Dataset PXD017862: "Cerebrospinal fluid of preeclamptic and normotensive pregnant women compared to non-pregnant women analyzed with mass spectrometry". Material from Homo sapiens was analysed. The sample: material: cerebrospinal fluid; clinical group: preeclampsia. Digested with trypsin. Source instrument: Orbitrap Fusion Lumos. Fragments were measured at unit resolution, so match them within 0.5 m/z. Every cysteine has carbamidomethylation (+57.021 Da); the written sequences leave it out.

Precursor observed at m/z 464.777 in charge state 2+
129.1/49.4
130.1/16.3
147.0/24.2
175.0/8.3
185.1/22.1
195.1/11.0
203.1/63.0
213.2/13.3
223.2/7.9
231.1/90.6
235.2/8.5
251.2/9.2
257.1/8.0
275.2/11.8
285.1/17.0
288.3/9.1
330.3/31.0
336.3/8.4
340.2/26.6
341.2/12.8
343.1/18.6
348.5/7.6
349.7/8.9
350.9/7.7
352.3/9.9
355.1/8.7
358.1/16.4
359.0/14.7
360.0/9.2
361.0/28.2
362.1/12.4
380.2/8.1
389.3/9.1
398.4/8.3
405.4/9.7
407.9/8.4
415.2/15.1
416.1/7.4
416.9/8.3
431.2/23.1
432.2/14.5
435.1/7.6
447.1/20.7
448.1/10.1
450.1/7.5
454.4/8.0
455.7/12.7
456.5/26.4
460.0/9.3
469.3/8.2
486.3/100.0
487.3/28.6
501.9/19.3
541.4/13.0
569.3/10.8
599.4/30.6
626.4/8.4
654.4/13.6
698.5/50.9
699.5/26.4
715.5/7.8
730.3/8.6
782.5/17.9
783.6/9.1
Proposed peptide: TEVIPNKK
Reliability: 0.99
Share of listed intensity explained: 50%; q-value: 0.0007; Order not shown by the fragments: T1-E2
Peak assignments:
147.0 → y1
275.2 → y2
389.3 → y3
486.3 → y4
599.4 → y5
698.5 → y6
231.1 → b2
330.3 → b3
654.4 → b6
782.5 → b7
129.1 → y1-H2O
469.3 → y4-NH3
213.2 → b2-H2O
203.1 → a2
487.3 → y4 iso1
699.5 → y6 iso1
783.6 → b7 iso1